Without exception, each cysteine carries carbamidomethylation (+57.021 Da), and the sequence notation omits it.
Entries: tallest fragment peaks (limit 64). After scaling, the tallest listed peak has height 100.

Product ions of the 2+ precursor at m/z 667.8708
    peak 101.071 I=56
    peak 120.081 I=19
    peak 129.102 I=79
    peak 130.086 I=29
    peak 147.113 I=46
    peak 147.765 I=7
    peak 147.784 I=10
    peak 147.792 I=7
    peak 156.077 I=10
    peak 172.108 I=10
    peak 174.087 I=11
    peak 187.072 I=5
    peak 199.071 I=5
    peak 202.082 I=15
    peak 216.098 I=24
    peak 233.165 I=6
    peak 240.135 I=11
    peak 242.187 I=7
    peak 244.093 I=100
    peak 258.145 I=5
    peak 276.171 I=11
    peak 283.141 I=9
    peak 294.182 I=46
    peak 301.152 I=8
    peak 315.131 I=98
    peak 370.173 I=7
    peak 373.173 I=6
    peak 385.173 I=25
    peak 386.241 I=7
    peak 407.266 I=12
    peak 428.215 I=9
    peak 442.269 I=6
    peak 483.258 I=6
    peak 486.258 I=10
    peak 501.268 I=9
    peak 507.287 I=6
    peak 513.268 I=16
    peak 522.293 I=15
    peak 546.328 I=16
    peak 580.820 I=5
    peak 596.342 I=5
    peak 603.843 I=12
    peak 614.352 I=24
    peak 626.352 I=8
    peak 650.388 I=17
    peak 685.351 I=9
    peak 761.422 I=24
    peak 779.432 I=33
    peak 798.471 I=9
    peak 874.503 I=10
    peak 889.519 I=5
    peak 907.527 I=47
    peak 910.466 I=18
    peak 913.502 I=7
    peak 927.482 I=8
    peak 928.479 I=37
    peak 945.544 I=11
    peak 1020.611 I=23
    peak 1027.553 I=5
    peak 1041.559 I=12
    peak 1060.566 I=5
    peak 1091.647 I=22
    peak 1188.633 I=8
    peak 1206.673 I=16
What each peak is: y1 147.113, y2 294.182, y3 407.266, y10 1206.673, b5 614.352, b8 928.479, b9 1041.559, b10 1188.633, y1-H2O 129.102, y1-NH3 130.086, y2-H2O 276.171, b5-H2O 596.342, b8-H2O 910.466, int. AEN 315.131, int. AENI 428.215, int. IKEA 442.269, int. N[Deamidated]IKE 486.258, imm F 120.081
Ranked matches: {"KN[Deamidated]IKEAENIFK": "high", "KNIKEAEN[Deamidated]IFK": "very low"}
Localization is not certain.
Elemental formula: C60H99N15O19
Precursor error: +2.2 ppm
Backbone bonds with an ion: 5 of 10
Observed mass: 1333.727 Da
Residues whose order the peaks leave open: N2-E5, A6-N8

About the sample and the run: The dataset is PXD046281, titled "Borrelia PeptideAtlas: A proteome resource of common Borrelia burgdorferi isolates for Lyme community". The sample comes from Borreliella burgdorferi. Sample conditions: run type: fraction series; strain: B31-5A4; extract: total proteome, high pH reversed-phase fractionation; fraction: fraction 12.